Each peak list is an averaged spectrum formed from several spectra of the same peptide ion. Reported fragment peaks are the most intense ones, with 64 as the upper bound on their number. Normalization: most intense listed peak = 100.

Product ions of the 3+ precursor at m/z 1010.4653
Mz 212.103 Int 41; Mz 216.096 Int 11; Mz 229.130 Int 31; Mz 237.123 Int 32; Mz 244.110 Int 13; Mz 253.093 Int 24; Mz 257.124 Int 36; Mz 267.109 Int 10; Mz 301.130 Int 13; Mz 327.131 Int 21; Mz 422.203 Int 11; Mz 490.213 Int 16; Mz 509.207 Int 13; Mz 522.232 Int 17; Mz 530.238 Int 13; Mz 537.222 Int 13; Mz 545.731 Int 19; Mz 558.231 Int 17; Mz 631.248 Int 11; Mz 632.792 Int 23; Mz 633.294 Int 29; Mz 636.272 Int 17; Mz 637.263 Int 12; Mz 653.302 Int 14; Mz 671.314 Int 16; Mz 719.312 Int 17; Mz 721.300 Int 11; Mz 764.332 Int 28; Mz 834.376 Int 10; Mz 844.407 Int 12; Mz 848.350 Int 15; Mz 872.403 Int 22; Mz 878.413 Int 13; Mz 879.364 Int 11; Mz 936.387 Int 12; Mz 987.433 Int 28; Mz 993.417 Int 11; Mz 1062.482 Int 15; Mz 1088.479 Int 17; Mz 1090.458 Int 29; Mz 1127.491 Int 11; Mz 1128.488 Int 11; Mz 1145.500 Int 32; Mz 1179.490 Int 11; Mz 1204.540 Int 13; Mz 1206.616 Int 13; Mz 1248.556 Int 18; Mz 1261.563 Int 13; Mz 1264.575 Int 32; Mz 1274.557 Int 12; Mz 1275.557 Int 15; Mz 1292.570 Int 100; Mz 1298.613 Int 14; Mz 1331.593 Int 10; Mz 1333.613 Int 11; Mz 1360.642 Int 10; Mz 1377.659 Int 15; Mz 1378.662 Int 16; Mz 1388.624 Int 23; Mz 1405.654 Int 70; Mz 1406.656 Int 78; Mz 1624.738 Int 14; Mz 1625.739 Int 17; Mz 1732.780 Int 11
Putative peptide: LGWSQYHDTGFIPNN[Deamidated]GPTHENQLGAGAF (0.80); else LGWSQYHDTGFIPN[Deamidated]NGPTHENQLGAGAF (0.10)
The site of the modification is ambiguous.
Peak assignments (top candidate):
237.123: y2
257.124: int GAGA
327.131: int PNN[Deamidated]
422.203: y5
509.207: int HENQ
844.407: a7
872.403: b7
987.433: b8
1062.482: b19(2+)
1088.479: b9
1127.491: b10-18
1128.488: b10-18 M+1
1145.500: b10
1264.575: a11
1274.557: b11-18
1275.557: b11-18 M+1
1292.570: b11
1298.613: y13
1377.659: a12
1378.662: a12 M+1
1388.624: b12-17
1405.654: b12
1406.656: b12 M+1
1624.738: y16
1625.739: y16 M+1

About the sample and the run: Material from Escherichia coli was analysed. Frag. method: HCD.